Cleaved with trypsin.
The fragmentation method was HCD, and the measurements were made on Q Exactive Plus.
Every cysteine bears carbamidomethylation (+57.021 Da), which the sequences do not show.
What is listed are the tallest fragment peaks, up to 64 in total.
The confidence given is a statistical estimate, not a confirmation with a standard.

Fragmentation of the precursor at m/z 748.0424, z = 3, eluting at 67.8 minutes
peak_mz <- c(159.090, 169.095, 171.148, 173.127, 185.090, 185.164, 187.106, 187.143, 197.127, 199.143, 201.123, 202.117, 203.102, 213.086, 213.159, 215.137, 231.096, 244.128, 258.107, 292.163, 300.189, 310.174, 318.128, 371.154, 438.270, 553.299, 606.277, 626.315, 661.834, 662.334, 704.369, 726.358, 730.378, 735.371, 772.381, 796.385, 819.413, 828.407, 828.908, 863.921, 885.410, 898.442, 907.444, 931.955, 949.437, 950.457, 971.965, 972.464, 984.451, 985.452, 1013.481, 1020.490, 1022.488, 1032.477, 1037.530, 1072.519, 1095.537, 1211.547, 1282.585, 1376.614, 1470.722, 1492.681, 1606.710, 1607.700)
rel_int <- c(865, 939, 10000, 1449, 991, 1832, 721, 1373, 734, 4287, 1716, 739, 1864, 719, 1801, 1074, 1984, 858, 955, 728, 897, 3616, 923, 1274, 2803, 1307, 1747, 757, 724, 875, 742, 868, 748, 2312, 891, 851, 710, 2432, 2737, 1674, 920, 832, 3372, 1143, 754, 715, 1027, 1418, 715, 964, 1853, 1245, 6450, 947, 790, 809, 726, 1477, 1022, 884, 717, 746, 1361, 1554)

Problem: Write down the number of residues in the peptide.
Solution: The peptide has 20 residues.

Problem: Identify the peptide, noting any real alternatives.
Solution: VVTESAWFAARPSGTEDKYK (confidence 0.99)

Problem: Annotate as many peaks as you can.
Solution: y2 = 310.174, y3 = 438.270, y4 = 553.299, y11(2+) = 626.315, y12(2+) = 661.834, y13(2+) = 735.371, y14(2+) = 828.407, y15(2+) = 863.921, y16(2+) = 907.444, y17(2+) = 971.965, y18(2+) = 1022.488, b2 = 199.143, b3 = 300.189, y2-H2O = 292.163, y13-H2O(2+) = 726.358, y14-H2O(2+) = 819.413, y16-H2O(2+) = 898.442, y18-H2O(2+) = 1013.481, b15-NH3(2+) = 772.381, a2 = 171.148, int. VT-CO = 173.127, int. PS = 185.090, int. VT = 201.123, int. TE-CO = 203.102, int. TE-H2O = 213.086, int. TE = 231.096, int. DK = 244.128, int. TES = 318.128, imm(W) = 159.090, y12(2+)+i = 662.334, y14(2+)+i = 828.908, y17(2+)+i = 972.464

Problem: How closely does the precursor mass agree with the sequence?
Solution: Since the calculated m/z is 748.0428, the error works out to -0.5 ppm.